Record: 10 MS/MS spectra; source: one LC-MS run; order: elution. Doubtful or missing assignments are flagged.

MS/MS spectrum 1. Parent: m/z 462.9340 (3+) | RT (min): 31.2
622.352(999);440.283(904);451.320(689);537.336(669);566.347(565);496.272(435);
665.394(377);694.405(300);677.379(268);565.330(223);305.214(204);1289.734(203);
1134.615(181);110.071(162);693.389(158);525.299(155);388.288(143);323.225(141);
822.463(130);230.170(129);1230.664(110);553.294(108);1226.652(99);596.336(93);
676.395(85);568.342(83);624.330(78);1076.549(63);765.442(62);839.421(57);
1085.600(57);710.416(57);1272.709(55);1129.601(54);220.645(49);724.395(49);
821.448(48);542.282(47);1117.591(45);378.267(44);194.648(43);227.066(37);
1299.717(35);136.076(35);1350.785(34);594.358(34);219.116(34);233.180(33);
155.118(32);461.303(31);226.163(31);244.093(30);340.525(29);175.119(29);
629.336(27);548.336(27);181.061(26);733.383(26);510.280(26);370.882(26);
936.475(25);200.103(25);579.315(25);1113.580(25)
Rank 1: [TMTpro]-PYGAQDK[TMTpro]
Probability: 98%
Other possibilities: nothing close
Mods: a TMTpro tag on the N-terminus and a TMTpro tag on K7
Molecular formula: C50[13C]14H101N11[15N]4O18
Error: +0.1 ppm
Backbone bonds with an ion: 5 of 6
From protein: Methylthioribulose-1-phosphate dehydratase (Apip, D3ZUI1)
Position in protein: 14-20
Fragment annotation: Imm-Y at 136.08, AQ internal at 200.10, y1++ at 226.16, QD internal at 244.09, intact tag at 305.21, y1+ at 451.32, a2+ at 537.34, y2-H2O+ at 548.34, b2+ at 565.33, y2+ at 566.35, a3+ at 594.36, b3+ at 622.35, a4+ at 665.39, y3-H2O+ at 676.40, y3-NH3+ at 677.38, b4+ at 693.39, y3+ at 694.41, y4+ at 765.44, b5+ at 821.45, y5+ at 822.46, b6+ at 936.48

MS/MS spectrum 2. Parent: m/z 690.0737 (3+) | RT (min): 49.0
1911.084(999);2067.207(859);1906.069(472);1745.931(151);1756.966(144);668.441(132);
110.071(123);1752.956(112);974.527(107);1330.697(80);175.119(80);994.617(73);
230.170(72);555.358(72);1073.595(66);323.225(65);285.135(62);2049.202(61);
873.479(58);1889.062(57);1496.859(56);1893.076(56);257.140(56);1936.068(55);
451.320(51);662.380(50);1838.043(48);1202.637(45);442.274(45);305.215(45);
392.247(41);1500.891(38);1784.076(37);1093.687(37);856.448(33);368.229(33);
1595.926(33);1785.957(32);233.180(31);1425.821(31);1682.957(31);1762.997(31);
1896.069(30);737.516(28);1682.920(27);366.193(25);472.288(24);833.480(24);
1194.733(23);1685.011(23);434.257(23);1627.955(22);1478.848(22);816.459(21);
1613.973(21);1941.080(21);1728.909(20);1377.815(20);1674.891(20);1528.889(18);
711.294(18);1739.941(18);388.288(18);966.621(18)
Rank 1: HFVALSTNTDK[TMTpro]VK[TMTpro]
Probability: 70%
Other possibilities: nothing close
Fragment annotation: Imm-H at 110.07, a2+ at 257.14, b2+ at 285.14, intact tag at 305.22, b3-H2O+ at 366.19, y1+ at 451.32, y8+ at 1500.89, y9+ at 1613.97, y10+ at 1685.01, y11+ at 1784.08

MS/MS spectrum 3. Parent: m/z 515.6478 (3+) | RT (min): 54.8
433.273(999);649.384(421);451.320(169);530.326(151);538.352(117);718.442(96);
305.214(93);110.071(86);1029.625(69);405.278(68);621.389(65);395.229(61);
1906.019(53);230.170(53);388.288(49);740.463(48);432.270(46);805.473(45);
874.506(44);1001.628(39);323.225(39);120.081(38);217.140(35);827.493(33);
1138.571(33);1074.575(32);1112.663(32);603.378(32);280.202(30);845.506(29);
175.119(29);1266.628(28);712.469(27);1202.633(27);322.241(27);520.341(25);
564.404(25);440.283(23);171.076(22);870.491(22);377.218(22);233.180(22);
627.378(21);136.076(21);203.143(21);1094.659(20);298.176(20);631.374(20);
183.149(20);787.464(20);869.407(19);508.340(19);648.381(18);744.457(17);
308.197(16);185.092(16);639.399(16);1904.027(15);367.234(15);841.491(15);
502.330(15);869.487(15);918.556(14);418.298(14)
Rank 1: [TMTpro]-QPPISPT[Dehydrated]SK[TMTpro]
Probability: 65%
Other possibilities: [TMTpro]-QPPISPTS[Dehydrated]K[TMTpro] (confidence 20%)
The site of the modification is ambiguous.
Fragment annotation for the first candidate: T[Dehydrated]S internal at 171.08, SP internal at 185.09, PIS internal at 298.18, intact tag at 305.21, PPI internal at 308.20, PPIS internal at 395.23, a1+ at 405.28, b1+ at 433.27, y1+ at 451.32, a2+ at 502.33, y2-H2O+ at 520.34, b2+ at 530.33, y2+ at 538.35, y3-H2O+ at 603.38, y3+ at 621.39, b3+ at 627.38, a4+ at 712.47, y4+ at 718.44, b4+ at 740.46, y5-H2O+ at 787.46, y5+ at 805.47, b5+ at 827.49, y6+ at 918.56, y8-H2O+ at 1094.66, y8+ at 1112.66

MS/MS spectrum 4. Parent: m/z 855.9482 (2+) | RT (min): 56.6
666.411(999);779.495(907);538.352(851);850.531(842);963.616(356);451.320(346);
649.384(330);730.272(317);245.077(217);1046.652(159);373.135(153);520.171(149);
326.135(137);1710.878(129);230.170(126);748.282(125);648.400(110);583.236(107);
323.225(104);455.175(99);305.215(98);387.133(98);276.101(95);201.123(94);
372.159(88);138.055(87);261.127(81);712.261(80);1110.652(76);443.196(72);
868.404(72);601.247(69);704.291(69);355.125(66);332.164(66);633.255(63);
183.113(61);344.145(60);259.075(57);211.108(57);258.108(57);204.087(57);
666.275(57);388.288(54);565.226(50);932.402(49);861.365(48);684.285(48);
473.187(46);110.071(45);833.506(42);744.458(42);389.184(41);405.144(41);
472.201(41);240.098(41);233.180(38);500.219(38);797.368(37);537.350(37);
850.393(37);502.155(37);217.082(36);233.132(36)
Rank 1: EVDEQM[Oxidation]LAIQSK[TMTpro]
Probability: 99%
Other possibilities: nothing close
Mods: oxidation on M6 and a TMTpro tag on K12
Molecular formula: C66[13C]7H124N16[15N]2O26S
Error: -0.7 ppm
Backbone bonds with an ion: 9 of 11
Fragment annotation: a2+ at 201.12, b2-H2O+ at 211.11, DE-CO internal at 217.08, M[Oxidation]L-CO internal at 233.13, EQ-H2O internal at 240.10, DE internal at 245.08, EQ internal at 258.11, M[Oxidation]L internal at 261.13, QM[Oxidation] internal at 276.10, intact tag at 305.22, b3-H2O+ at 326.14, M[Oxidation]LA internal at 332.16, b3+ at 344.15, DEQ-H2O internal at 355.13, DEQ internal at 373.14, EQM[Oxidation]-H2O internal at 387.13, QM[Oxidation]L internal at 389.18, EQM[Oxidation] internal at 405.14, y1+ at 451.32, b4-H2O+ at 455.18, VDEQ internal at 472.20, b4+ at 473.19, DEQM[Oxidation] internal at 520.17, y2+ at 538.35, b5-H2O+ at 583.24, b5+ at 601.25, y3-H2O+ at 648.40, y3-NH3+ at 649.38, y3+ at 666.41, b6-CH4SO+ at 684.29, b6-H2O+ at 730.27, b6+ at 748.28, y4+ at 779.50, b7-CH4SO+ at 797.37, y5-NH3+ at 833.51, y5+ at 850.53, b7+ at 861.37, b8-CH4SO+ at 868.40, b8+ at 932.40, y6+ at 963.62, y7-CH4SO+ at 1046.65, y7+ at 1110.65

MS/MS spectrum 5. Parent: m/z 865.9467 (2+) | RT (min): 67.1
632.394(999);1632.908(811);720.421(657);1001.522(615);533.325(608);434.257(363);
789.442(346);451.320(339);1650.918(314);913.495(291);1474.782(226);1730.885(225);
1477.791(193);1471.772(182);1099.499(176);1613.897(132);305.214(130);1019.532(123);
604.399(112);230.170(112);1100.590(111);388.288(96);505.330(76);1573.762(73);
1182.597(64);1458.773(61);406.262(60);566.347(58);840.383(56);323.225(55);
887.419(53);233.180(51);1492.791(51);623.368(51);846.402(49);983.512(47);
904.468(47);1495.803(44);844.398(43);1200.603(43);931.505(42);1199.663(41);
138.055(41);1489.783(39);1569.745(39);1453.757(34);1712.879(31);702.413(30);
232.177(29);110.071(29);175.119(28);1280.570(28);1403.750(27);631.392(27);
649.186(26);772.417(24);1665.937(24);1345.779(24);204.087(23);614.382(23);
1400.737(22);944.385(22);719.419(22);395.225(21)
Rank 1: [TMTpro]-EVVPDS[Phospho]PGDK[TMTpro]
Probability: 99%
Other possibilities: nothing close
Mods: a TMTpro tag on the N-terminus, phosphorylation on S6 and a TMTpro tag on K10
Molecular formula: C60[13C]14H122N13[15N]4O27P
Error: +0.2 ppm
Backbone bonds with an ion: 8 of 9
Fragment annotation: intact tag at 305.21, y5-H3PO4++ at 395.23, a1+ at 406.26, b1+ at 434.26, y1+ at 451.32, a2+ at 505.33, b2+ at 533.33, y2+ at 566.35, a3+ at 604.40, b3-H2O+ at 614.38, y3+ at 623.37, b3+ at 632.39, PDS[Phospho]PGD internal at 649.19, y4-H2O+ at 702.41, y4+ at 720.42, y5-H3PO4+ at 789.44, y5+ at 887.42, y6-H3PO4+ at 904.47, b6-H3PO4+ at 913.50, y7-H3PO4+ at 1001.52, y7+ at 1099.50, y8-H3PO4+ at 1100.59, b9-H3PO4+ at 1182.60, y9-H3PO4+ at 1199.66, b9+ at 1280.57, parent+ at 1730.89

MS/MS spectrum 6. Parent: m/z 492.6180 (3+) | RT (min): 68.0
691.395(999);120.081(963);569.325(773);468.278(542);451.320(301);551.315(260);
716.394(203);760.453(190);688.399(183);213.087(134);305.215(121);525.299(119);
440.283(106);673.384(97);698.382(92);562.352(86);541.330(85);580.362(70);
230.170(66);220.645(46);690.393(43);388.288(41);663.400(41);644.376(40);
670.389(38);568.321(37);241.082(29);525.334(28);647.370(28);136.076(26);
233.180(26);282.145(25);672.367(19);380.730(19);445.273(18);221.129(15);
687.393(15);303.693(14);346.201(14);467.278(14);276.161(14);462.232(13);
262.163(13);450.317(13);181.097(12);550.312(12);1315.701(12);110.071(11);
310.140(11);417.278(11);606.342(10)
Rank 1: [TMTpro]-YTFPT[Dehydrated]EK[TMTpro]
Probability: 90%
Other possibilities: nothing close
Mods: a TMTpro tag on the N-terminus, dehydration on T5 and a TMTpro tag on K7
Molecular formula: C58[13C]14H108N10[15N]4O18
Error: +0.3 ppm
Backbone bonds with an ion: 6 of 6
From protein: Guanine deaminase (Gda, Q9WTT6)
Position in protein: 106-112
Fragment annotation: Imm-F at 120.08, Imm-Y at 136.08, PT[Dehydrated] internal at 181.10, T[Dehydrated]E internal at 213.09, intact tag at 305.22, PT[Dehydrated]E internal at 310.14, y4++ at 380.73, a1+ at 440.28, y1+ at 451.32, b1+ at 468.28, a2+ at 541.33, b2-H2O+ at 551.32, y2-H2O+ at 562.35, b2+ at 569.33, y2+ at 580.36, y3+ at 663.40, a3+ at 688.40, b3-H2O+ at 698.38, b3+ at 716.39, y4+ at 760.45

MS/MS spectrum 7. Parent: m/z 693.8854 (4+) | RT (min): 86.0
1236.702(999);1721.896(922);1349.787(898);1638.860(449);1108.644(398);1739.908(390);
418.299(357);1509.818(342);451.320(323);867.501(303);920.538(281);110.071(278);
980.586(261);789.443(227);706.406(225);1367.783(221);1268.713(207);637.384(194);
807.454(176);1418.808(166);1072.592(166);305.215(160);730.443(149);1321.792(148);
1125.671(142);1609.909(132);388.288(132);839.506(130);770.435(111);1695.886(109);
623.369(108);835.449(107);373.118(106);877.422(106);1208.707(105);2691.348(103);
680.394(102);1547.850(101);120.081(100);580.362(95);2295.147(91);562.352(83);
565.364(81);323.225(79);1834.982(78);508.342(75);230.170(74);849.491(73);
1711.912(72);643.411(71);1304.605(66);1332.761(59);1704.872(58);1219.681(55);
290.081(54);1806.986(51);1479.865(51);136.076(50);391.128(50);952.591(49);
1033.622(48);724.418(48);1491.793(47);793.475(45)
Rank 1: [TMTpro]-IPQSHIQQIC[Carbamidomethyl]ETILT[Dehydrated]SGEK[TMTpro]
Probability: 55%
Other possibilities: [TMTpro]-IPQSHIQQIC[Carbamidomethyl]ETILTS[Dehydrated]GEK[TMTpro] (confidence 35%)
The site of the modification is ambiguous.
From protein: Glutathione S-transferase LANCL1 (Lancl1, Q9QX69)
Position in protein: 174-192
Fragment annotation for the first candidate: Imm-H at 110.07, C[Carbamidomethyl]E internal at 290.08, intact tag at 305.22, C[Carbamidomethyl]ET-H2O internal at 373.12, C[Carbamidomethyl]ET internal at 391.13, b1+ at 418.30, y1+ at 451.32, y2-H2O+ at 562.35, y2+ at 580.36, y3+ at 637.38, b3+ at 643.41, y4-H2O+ at 706.41, y4+ at 724.42, b4+ at 730.44, y5-H2O+ at 789.44, y5+ at 807.45, a5+ at 839.51, b5-H2O+ at 849.49, b5+ at 867.50, y6+ at 920.54, a6+ at 952.59, b6+ at 980.59, y7+ at 1033.62, b7+ at 1108.64, a8+ at 1208.71, b8-NH3+ at 1219.68, b8+ at 1236.70, a9+ at 1321.79, b9-NH3+ at 1332.76, b9+ at 1349.79, b10+ at 1509.82, b11+ at 1638.86, a12+ at 1711.91, b12-H2O+ at 1721.90, b12+ at 1739.91, b13-H2O+ at 1834.98

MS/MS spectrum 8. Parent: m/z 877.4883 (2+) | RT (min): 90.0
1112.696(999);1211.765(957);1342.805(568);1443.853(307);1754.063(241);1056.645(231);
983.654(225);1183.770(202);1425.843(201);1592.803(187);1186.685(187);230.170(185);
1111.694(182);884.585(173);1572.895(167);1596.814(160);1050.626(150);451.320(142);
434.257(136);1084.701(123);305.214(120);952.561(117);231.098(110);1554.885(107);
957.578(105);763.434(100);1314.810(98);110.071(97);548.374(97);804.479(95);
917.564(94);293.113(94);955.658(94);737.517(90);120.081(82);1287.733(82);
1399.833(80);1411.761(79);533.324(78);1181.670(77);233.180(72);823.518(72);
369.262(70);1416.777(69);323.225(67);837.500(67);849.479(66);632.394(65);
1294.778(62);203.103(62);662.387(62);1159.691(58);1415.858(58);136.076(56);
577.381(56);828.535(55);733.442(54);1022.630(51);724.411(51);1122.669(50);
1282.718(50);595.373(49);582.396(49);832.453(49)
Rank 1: [TMTpro]-K[TMTpro]FVEVMTEY
Probability: 99%
Other possibilities: nothing close
Mods: a TMTpro tag on the N-terminus and a TMTpro tag on K1
Molecular formula: C69[13C]14H130N12[15N]4O22S
Error: +0.2 ppm
Backbone bonds with an ion: 8 of 8
From protein: Syntaxin-1B (Stx1b, P61265)
Position in protein: 125-133
Fragment annotation: Imm-F at 120.08, Imm-Y at 136.08, TE-CO internal at 203.10, TE internal at 231.10, y2-H2O+ at 293.11, intact tag at 305.21, b1+ at 737.52, b2+ at 884.59, a3+ at 955.66, b3+ at 983.65, a4+ at 1084.70, b4+ at 1112.70, a5+ at 1183.77, b5+ at 1211.77, a6+ at 1314.81, b6+ at 1342.81, a7+ at 1415.86, b7-H2O+ at 1425.84, b7+ at 1443.85, b8-H2O+ at 1554.89, b8+ at 1572.90

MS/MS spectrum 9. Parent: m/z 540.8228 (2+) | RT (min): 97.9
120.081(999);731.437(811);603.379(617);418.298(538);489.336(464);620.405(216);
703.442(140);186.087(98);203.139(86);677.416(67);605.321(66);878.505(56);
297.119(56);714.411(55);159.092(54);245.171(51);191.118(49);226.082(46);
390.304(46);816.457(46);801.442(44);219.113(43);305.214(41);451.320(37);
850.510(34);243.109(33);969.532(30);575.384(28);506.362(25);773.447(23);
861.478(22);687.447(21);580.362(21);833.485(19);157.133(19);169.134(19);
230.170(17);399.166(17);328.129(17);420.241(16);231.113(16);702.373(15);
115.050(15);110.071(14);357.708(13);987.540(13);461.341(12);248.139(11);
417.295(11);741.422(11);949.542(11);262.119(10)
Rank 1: [TMTpro]-LANQFAL
Probability: 98%
Other possibilities: nothing close
Mods: a TMTpro tag on the N-terminus
Molecular formula: C44[13C]7H82N10[15N]2O13
Error: +1.0 ppm
Backbone bonds with an ion: 6 of 6
From protein: Leucine-rich PPR motif-containing protein, mitochondrial (Lrpprc, Q5SGE0)
Position in protein: 1242-1248
Fragment annotation: Imm-F at 120.08, AN internal at 186.09, FA-CO internal at 191.12, y2+ at 203.14, FA internal at 219.11, NQ internal at 243.11, intact tag at 305.21, a1+ at 390.30, b1+ at 418.30, a2+ at 461.34, b2+ at 489.34, a3+ at 575.38, b3+ at 603.38, a4+ at 703.44, b4-NH3+ at 714.41, b4+ at 731.44, a5+ at 850.51, b5-NH3+ at 861.48, b5+ at 878.51, b6+ at 949.54

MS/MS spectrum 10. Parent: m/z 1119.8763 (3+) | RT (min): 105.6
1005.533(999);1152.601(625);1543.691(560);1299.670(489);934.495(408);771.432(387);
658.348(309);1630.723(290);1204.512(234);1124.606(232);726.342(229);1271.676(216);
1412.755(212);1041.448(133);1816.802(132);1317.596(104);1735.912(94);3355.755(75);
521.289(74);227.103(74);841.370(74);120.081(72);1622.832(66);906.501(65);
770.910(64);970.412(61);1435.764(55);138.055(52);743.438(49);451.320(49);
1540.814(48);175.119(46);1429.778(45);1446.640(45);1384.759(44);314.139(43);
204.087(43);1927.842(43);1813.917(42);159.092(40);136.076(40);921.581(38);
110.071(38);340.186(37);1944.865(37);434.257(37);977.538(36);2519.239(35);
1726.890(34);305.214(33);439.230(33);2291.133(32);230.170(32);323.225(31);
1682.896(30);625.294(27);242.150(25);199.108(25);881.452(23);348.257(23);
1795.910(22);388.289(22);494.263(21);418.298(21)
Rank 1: [TMTpro]-TDHLYAFFIQWSPEIYAEDTGEYTR with an M+1 precursor
Probability: 99%
Other possibilities: nothing close
Mods: a TMTpro tag on the N-terminus
Molecular formula: C150[13C]7H219N33[15N]2O47
Backbone bonds with an ion: 21 of 24
From protein: Oxidation resistance protein 1 (Oxr1, Q4V8B0)
Position in protein: 592-616
Fragment annotation: Imm-H at 110.07, Imm-F at 120.08, Imm-Y at 136.08, Imm-W at 159.09, y1+ at 175.12, PE-CO internal at 199.11, PE internal at 227.10, IQ internal at 242.15, intact tag at 305.21, PEI internal at 340.19, y3+ at 439.23, b6-H2O++ at 494.26, b2+ at 521.29, y5+ at 625.29, b3+ at 658.35, y6+ at 726.34, a4+ at 743.44, b10++ at 770.91, b4+ at 771.43, y7+ at 841.37, a5+ at 906.50, b5+ at 934.50, y8+ at 970.41, a6+ at 977.54, b6+ at 1005.53, y9+ at 1041.45, a7+ at 1124.61, b7+ at 1152.60, y10+ at 1204.51, a8+ at 1271.68, b8+ at 1299.67, y11+ at 1317.60, a9+ at 1384.76, b9+ at 1412.76, y12+ at 1446.64, b10+ at 1540.81, y13+ at 1543.69, y14+ at 1630.72, b11+ at 1726.89, b12-H2O+ at 1795.91, b12+ at 1813.92, y15+ at 1816.80, y16-NH3+ at 1927.84, y16+ at 1944.87

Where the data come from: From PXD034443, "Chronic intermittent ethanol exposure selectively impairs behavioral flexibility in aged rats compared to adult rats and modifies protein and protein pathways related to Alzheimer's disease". The sample under study is from Rattus norvegicus. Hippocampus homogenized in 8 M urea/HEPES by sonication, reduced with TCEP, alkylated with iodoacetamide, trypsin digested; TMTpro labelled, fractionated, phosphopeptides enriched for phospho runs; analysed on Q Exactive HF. The sample: material: hippocampus; time: young adult (8 weeks old at start); tmt mix: ethanol gavage and water gavage rats; fraction: 8. The peptides come from proteins digested with trypsin. The peptides were measured on Q Exactive HF.